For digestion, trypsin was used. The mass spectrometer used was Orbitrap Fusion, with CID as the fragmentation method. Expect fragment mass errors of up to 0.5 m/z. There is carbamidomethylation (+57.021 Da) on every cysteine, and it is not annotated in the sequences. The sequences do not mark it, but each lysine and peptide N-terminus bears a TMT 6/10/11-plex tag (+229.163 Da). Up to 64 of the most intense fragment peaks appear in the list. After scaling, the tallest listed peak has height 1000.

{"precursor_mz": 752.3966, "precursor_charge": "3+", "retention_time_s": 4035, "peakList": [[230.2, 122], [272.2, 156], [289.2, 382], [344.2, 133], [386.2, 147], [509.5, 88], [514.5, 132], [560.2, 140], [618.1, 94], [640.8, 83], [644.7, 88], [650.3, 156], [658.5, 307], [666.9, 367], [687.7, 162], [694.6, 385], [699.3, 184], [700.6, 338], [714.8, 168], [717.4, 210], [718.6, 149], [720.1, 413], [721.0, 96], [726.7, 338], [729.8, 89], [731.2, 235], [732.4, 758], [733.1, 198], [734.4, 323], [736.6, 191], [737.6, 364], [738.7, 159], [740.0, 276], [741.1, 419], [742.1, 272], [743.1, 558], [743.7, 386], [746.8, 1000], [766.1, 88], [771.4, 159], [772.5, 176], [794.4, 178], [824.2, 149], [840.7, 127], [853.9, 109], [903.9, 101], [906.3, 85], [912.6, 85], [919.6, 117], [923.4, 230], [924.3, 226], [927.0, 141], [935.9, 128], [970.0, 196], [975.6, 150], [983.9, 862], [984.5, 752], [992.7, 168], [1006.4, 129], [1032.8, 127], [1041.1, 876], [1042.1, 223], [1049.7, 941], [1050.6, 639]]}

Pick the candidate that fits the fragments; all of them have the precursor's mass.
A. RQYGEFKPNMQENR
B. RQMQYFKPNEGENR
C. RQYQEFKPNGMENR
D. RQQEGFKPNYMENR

Choose D, RQQEGFKPNYMENR. Matched b and y ions stand at 9 for A, 10 for B, 9 for C and 16 for D.

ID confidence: firm, 99%
Ion assignments:
  289.2 y2 +NR
  923.4 y7
  640.8 y8(2+) +K
  743.1 y10(2+) +GF
  935.9 y13(2+) +QQE
  771.4 b4
  975.6 b6 +GF
  666.9 b7(2+) +K
  772.5 b9(2+) +PN
  853.9 b10(2+) +Y
  919.6 b11(2+) +M
  983.9 b12(2+) +E
  1041.1 b13(2+) +N
  694.6 b13(3+)
  272.2 y2-17
  386.2 b1 or b4(2+)
  746.8 prec-18(3+)